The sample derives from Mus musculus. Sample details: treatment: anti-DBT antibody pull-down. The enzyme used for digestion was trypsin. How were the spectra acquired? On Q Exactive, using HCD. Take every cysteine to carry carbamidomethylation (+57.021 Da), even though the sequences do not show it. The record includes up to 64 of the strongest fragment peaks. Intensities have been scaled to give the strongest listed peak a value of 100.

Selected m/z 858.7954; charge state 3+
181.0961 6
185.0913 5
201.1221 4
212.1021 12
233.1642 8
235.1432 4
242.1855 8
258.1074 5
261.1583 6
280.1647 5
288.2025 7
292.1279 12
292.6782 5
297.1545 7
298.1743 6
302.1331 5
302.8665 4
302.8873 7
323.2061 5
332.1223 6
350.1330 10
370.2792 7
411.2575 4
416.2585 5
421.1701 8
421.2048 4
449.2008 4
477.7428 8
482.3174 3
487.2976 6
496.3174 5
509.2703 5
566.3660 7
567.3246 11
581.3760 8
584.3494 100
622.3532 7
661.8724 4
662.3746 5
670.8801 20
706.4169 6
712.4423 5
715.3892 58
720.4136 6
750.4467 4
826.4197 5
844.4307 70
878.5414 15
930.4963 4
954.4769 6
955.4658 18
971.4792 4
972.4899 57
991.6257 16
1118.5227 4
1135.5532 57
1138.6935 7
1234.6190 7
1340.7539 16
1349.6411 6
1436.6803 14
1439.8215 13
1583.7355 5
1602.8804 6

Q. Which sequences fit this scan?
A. KLKPNPSLLFSDVYQEMPAQLR
Probability correct: 0.99
Not ruled out: none found

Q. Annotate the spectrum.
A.
584.3494	y5+
844.4307	y7+
715.3892	y6+
1135.5532	y9+
972.4899	y8+
670.8801	b12++
955.4658	y8-NH3+
991.6257	b9+
1340.7539	b12+
878.5414	b8+
1436.6803	y12+
1439.8215	b13+
212.1021	PN internal
292.1279	YQ internal
567.3246	y5-NH3+
350.1330	FSD internal
421.1701	YQE internal
242.1855	b2+
581.3760	b5+
477.7428	y8-H2O++
233.1642	LF-CO internal
1138.6935	b10+
288.2025	y2+
1234.6190	y10+
622.3532	PNPSLL internal
370.2792	b3+
297.1545	PAQ internal
261.1583	LF internal
720.4136	b13++
1602.8804	b14+
1349.6411	y11+
487.2976	y4+
954.4769	y8-H2O+
332.1223	FSD-H2O internal
298.1743	PSL internal
1583.7355	y13+
416.2585	y3+
258.1074	QE internal
302.1331	SDV internal
496.3174	b9++
280.1647	PSL-H2O internal
292.6782	y5++
662.3746	b12-H2O++ 13C
826.4197	y7-H2O+
509.2703	PNPSL internal
185.0913	PS internal
411.2575	PSLL internal
449.2008	FSDV internal
1118.5227	y9-NH3+
201.1221	SL internal
661.8724	b12-H2O++
930.4963	b16++

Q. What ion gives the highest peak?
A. The m/z 584.3494 peak is y5+, meaning the last 5 residues (PAQLR), charge 1+.

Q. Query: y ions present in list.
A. y2, y3, y4, y5, y6, y7, y8, y9, y10, y11, y12 and y13.